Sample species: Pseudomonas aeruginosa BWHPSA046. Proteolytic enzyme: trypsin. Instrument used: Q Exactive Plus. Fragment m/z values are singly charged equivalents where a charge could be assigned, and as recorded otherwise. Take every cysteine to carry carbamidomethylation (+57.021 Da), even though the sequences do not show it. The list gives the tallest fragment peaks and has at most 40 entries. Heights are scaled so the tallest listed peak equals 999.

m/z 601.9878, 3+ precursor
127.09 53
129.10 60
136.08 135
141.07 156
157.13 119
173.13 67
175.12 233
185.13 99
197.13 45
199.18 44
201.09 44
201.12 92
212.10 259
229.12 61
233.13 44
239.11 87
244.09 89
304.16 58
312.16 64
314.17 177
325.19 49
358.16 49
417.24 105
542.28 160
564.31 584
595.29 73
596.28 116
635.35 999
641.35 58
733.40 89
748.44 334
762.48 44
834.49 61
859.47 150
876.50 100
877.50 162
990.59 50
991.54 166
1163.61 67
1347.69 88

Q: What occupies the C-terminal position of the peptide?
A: The residue is arginine (R).

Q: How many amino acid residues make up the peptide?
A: 16 residues.

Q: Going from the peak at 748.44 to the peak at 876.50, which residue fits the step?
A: Taking the difference yields 128.06, in agreement with glutamine (Q), residue mass 128.06.

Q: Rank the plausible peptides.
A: LAEVEVTADQLAFLER
Probability: 0.99

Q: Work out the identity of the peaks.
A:
mz,ion
175.12,y1
304.16,y2
417.24,y3
564.31,y4
635.35,y5
748.44,y6
876.50,y7
1163.61,y10
185.13,b2
314.17,b3
542.28,b5
641.35,b6
859.47,y7-NH3
157.13,a2
173.13,internal-VT-CO
201.09,internal-AE
201.12,internal-VT
229.12,internal-EV
244.09,internal-DQ
358.16,internal-EVE

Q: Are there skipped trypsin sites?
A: There are none.

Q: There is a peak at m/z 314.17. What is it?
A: The ion observed at m/z 314.17 is b3. It represents the first 3 residues (LAE), charge 1+.

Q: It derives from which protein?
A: Nicotinate phosphoribosyltransferase 1 (pncB1, Q9HUP4), residues 63 to 78.

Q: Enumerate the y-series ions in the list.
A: y1, y2, y3, y4, y5, y6, y7 and y10.